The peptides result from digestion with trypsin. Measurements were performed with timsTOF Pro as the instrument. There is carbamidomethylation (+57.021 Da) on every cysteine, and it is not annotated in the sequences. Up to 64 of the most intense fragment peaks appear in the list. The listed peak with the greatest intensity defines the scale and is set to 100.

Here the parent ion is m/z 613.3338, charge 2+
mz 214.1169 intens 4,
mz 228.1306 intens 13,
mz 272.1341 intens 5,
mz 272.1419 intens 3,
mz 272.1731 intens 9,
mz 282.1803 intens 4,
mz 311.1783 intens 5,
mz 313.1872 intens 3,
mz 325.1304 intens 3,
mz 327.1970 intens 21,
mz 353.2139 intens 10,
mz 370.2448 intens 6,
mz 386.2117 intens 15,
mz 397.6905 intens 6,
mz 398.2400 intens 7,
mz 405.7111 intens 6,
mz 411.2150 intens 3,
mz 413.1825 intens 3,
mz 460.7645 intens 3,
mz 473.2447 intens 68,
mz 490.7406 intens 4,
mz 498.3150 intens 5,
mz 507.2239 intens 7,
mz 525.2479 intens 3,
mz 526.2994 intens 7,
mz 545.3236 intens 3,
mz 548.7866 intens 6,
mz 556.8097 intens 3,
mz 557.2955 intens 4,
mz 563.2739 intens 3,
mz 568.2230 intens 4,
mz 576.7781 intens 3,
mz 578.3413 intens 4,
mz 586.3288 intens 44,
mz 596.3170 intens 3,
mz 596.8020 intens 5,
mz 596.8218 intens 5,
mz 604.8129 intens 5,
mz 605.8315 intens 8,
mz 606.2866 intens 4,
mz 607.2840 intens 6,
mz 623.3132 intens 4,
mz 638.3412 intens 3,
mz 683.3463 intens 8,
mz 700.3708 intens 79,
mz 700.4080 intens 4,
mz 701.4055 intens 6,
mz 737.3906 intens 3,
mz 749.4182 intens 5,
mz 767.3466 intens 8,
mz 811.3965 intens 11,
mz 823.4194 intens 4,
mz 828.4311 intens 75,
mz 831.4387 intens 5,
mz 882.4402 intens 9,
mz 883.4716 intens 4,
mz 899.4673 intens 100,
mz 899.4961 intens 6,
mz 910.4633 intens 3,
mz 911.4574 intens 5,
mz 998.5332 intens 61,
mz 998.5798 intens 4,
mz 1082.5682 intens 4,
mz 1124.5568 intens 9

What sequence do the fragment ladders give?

The precursor appears at m/z 613.3338 with charge 2+; its neutral mass is 1224.653 Da.

y series (read from the C-terminus; start 19.018, water plus a proton):
y2 272.1731: +253.1553 = a mass that would fit P + R
y3 386.2117: +114.0386 = N
y4 473.2447: +87.0330 = S
y5 586.3288: +113.0841 = L/I
y6 700.3708: +114.0420 = N
y7 828.4311: +128.0603 = Q
y8 899.4673: +71.0362 = A
y9 998.5332: +99.0659 = V
Intact peptide (MH+) less the final y ion: 227.13 = a mass that would fit A + R, or L/I + N, or Q + V

In the b series, reading runs from the N-terminus and begins at a proton (1.007):
b2 228.1306: +227.1233 = a mass that would fit A + R, or L/I + N, or Q + V
b3 327.1970: +99.0664 = V
b4 398.2400: +71.0430 = A
b5 526.2994: +128.0594 = Q

These steps get as far as <227.1233>VAQNLSN<253.1553>, leaving the gaps open. L is written for L/I.

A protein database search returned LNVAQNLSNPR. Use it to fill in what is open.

- LN: calculated 227.127, observed 227.1233
- PR: calculated 253.154, observed 253.1553
The whole peptide comes to 1224.657 Da, against 1224.653 measured.

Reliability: 99%
Fragment assignments:
214.1169: internal NV
228.1306: b2
272.1731: y2
327.1970: b3
370.2448: a4
386.2117: y3
398.2400: b4
405.7111: y7-H2O++
473.2447: y4
526.2994: b5
586.3288: y5
604.8129: precursor-NH3++
623.3132: b6-NH3
683.3463: y6-NH3
700.3708: y6
811.3965: y7-NH3
823.4194: b8-NH3
828.4311: y7
882.4402: y8-NH3
899.4673: y8
998.5332: y9